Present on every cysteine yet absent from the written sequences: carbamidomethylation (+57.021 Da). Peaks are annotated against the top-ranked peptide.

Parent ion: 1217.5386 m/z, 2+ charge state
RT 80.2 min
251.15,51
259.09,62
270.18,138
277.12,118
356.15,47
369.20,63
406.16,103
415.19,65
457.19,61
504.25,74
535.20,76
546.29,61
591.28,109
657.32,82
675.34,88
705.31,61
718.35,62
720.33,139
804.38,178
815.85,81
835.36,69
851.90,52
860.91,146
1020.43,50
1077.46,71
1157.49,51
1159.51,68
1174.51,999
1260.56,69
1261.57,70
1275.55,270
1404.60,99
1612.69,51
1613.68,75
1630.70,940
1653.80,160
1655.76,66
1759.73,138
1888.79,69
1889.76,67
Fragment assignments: 1174.51 y11, 1630.70 y15, 1275.55 y12, 804.38 b7, 720.33 y6, 1759.73 y16, 270.18 b3, 277.12 int FE, 591.28 y5, 406.16 int FEE, 1404.60 y13, 675.34 b6, 657.32 b6-H2O, 815.85 y15^2, 535.20 int FEEE, 1613.68 y15-NH3, 504.25 y4, 1077.46 y10, 1261.57 b11 iso1, 1888.79 y17, 1260.56 b11, 835.36 y7, 1159.51 b10, 259.09 int EE, 457.19 int PEET, 546.29 b5, 1157.49 y11-NH3, 1612.69 y15-H2O, 1020.43 y9, 356.15 int EEP
Peptide call: GLVFEEEPEETPGGQDESSNQR
Probability: 0.99
Modified residues: none; Elemental formula: C100H152N28O43; Error: +2.4 ppm; Protein match: Rho GTPase-activating protein 45 (ARHGAP45, Q92619); Protein positions: 971-992; Precursor neutral mass: 2433.063 Da; Order taken from the database: G1-V3, F4-E5, P8-E9, G14-Q15, S19-R22

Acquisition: In terms of species, the sample is from Homo sapiens. Sample details: material: peripheral blood mononuclear cell nuclear extract; treatment: none (nuclear proteome); extract: nuclear extract, FASP digest; method: label-free, SAX fractionation; fraction: SAX pH 3. Peptides were fragmented with HCD.